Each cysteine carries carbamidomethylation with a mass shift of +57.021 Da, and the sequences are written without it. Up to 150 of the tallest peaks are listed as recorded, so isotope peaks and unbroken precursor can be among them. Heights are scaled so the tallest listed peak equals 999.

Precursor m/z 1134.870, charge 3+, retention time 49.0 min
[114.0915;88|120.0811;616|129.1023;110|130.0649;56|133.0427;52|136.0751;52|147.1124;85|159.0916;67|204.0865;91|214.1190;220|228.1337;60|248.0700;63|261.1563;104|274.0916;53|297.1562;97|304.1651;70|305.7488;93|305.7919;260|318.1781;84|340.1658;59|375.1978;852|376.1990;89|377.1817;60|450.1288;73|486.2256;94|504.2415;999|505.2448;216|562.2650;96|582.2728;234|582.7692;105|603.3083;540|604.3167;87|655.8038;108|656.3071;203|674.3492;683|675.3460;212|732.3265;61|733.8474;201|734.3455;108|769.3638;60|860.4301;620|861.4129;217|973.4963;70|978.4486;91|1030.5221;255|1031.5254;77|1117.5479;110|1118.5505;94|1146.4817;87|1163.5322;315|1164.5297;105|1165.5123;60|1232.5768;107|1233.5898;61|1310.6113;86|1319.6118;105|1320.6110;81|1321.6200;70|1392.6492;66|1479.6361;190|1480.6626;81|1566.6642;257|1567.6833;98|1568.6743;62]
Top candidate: VNYGQSTDINAFVGAVSLSCSDSGLWAVEGGNK
Chance of being right: 99%
Chemical formula: C146H224N40O52S; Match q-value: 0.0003; Protein: Prenylcysteine oxidase 1 (PCYOX1, Q9UHG3); Position in protein: 223-255
Interpreted peaks: 504.2415 (y5), 375.1978 (y4), 674.3492 (y7), 860.4301 (y8), 120.0811 (imm(F)), 603.3083 (y6), 1163.5322 (b11), 1566.6642 (y15), 1030.5221 (y10), 214.1190 (b2), 505.2448 (y5 13C), 1479.6361 (y14), 129.1023 (y1-H2O), 1117.5479 (y11), 1232.5768 (y12), 1164.5297 (b11 13C), 1319.6118 (y13), 261.1563 (y2), 562.2650 (b5), 486.2256 (y5-H2O), 1118.5505 (y11 13C), 978.4486 (b9), 376.1990 (y4 13C), 604.3167 (y6 13C), 1146.4817 (b11-NH3), 1310.6113 (b12), 147.1124 (y1), 318.1781 (y3), 1320.6110 (y13 13C), 1031.5254 (y10 13C), 450.1288 (SCSD internal), 973.4963 (y9), 304.1651 (FVG internal), 1321.6200 (y13 13C2), 159.0916 (imm(W)), 1392.6492 (b13-NH3), 248.0700 (SC internal), 732.3265 (b7-H2O), 1233.5898 (y12 13C), 228.1337 (IN internal), 377.1817 (b3), 136.0751 (imm(Y)), 133.0427 (imm(C(cam)))

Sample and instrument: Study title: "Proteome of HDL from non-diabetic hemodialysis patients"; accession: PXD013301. Derived from Homo sapiens. Recorded for this sample: material: HDL from plasma; clinical group: hemodialysis, non-diabetic. Peptides were produced with trypsin as the protease. Instrument used: Q Exactive.